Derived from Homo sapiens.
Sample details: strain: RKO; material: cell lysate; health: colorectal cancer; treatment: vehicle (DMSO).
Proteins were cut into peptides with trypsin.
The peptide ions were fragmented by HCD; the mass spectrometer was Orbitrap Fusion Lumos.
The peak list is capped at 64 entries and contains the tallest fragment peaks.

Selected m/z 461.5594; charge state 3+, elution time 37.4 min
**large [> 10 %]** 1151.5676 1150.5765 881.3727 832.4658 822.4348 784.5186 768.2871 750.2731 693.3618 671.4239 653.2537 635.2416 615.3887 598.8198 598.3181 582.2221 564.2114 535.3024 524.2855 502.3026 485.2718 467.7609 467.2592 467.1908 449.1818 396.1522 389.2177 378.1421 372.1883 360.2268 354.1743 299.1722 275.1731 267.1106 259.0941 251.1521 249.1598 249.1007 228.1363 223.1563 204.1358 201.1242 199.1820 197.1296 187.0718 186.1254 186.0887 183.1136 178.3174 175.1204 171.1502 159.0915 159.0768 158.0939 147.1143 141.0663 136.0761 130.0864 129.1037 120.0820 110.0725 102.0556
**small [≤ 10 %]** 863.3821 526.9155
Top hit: Q[Deamidated]HEADADLINAGK 0.99
Modifications: deamidation on Q1 | Bond coverage: 11 of 12 | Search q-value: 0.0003 | Source protein: Succinyl-CoA:3-ketoacid coenzyme A transferase 1, mitochondrial (OXCT1, P55809) | Location: 356-368 | Protein's organism: Homo sapiens | Measured neutral mass: 1381.656 Da | Stretches of unproven order: Q1-H2
What each peak is: 102.06 is a1; 110.07 is imm H; 129.10 is y1-H2O; 130.09 is y1-NH3; 147.11 is y1; 158.09 is int. NA-CO; 159.08 is int. AD-CO; 186.09 is int. NA; 186.13 is y2-H2O; 187.07 is int. AD; 204.14 is y2; 228.14 is int. IN; 249.10 is b2-H2O; 267.11 is b2; 275.17 is y3; 299.17 is int. INA; 372.19 is y4-NH3; 378.14 is b3-H2O; 389.22 is y4; 396.15 is b3; 449.18 is b4-H2O; 467.19 is b4; 485.27 is y5-NH3; 502.30 is y5; 564.21 is b5-H2O; 582.22 is b5; 615.39 is y6; 635.24 is b6-H2O; 653.25 is b6; 750.27 is b7-H2O; 768.29 is b7; 881.37 is b8